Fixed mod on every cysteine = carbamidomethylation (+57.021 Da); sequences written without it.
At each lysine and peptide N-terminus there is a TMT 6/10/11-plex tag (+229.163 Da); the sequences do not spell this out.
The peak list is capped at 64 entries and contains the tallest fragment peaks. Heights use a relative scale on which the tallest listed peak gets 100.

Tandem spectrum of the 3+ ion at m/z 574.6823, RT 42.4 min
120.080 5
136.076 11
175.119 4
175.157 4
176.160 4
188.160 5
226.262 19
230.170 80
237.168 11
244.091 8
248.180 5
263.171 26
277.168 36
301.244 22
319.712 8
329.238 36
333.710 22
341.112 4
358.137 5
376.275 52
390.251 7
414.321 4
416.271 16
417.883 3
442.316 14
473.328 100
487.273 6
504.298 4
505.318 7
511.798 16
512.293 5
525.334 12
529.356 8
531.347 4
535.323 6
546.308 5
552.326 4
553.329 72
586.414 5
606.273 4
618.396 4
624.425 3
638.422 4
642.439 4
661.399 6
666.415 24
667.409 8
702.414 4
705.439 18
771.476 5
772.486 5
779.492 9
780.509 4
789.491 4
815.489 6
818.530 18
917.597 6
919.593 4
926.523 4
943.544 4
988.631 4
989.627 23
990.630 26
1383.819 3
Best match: VSHLLQDNLPK (prob. 99%)
Modified residues: only the fixed ones | Elemental formula: C72[13C]8H134N18[15N]2O21 | Monoisotopic mass: 1721.0241 Da | Mass error: +0.5 ppm | Bonds covered: 10 of 10 | Protein: 5-aminolevulinate synthase, non-specific, mitochondrial (ALAS1, P13196) | Position in protein: 182-192 | Protein's organism: Homo sapiens | Measured neutral mass: 1721.025 Da
Fragment matches: cleaved tag (230.170), y2++ (237.168), internal QD (244.091), b3++ (277.168), a1 (301.244), b1 (329.238), b4++ (333.710), internal QDN (358.137), y1 (376.275), b5++ (390.251), b2 (416.271), y2 (473.328), b7++ (511.798), a3 (525.334), b3-H2O (535.323), b3 (553.329), y3 (586.414), a4 (638.422), b4 (666.415), b5 (779.492), y5 (815.489), y6-NH3 (926.523), y6 (943.544)

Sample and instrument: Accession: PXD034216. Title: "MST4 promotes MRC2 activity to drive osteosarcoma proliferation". Sample origin: Homo sapiens. Recorded for this sample: strain: SaOS-2; material: osteosarcoma cells; tmt mix: MST4 overexpression and empty vector control, three replicates each. For digestion, trypsin was used. MS instrument: Orbitrap Fusion | fragmentation: HCD.